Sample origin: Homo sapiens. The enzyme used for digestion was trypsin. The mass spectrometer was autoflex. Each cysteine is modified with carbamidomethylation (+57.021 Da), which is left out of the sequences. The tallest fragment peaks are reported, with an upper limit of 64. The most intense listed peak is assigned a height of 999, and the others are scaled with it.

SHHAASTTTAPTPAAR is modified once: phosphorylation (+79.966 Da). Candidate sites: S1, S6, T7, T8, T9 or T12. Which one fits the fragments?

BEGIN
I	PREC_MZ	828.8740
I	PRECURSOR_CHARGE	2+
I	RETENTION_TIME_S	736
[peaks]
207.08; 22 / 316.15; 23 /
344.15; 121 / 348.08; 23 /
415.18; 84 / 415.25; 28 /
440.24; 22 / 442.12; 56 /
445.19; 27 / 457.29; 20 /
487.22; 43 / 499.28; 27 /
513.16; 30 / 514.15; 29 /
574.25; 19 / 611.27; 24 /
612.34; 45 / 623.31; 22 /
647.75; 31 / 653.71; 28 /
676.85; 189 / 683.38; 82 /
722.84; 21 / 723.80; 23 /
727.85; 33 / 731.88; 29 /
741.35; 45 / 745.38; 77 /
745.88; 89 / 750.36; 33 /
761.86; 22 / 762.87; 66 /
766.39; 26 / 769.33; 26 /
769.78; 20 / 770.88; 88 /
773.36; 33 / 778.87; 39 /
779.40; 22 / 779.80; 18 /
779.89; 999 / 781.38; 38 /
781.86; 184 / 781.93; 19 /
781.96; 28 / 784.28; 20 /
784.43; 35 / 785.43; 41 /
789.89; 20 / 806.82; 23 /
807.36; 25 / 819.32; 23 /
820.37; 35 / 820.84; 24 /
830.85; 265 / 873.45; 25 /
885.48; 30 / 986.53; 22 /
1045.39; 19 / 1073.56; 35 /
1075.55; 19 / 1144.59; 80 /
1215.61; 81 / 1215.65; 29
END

The site turns out to be S1: S(ph)HHAASTTTAPTPAAR. Checked against y14++ at 676.85, y15++ at 745.38 and y12+ at 1144.59: S1 fits, no fit for S6. Ion evidence (y14++ at 676.85, y15++ at 745.38 and y12+ at 1144.59) fits S1, not T7. A modification at S1 accounts for y14++ at 676.85, y15++ at 745.38 and y12+ at 1144.59, whereas one at T8 does not.

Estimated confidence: firm
Labelled peaks: 612.34 (y6+) | 683.38 (y7+) | 784.43 (y8+) | 885.48 (y9+) | 986.53 (y10+) | 1073.56 (y11+) | 1144.59 (y12+) | 1215.65 (y13+) | 676.85 (y14++) | 745.38 (y15++) | 442.12 (b3+) | 513.16 (b4+) | 1045.39 (b10+) | 344.15 (b3-H3PO4+) | 415.18 (b4-H3PO4+) | 779.89 (p-H3PO4++) | 820.37 (p-NH3++) | 745.88 (y15++ isotope)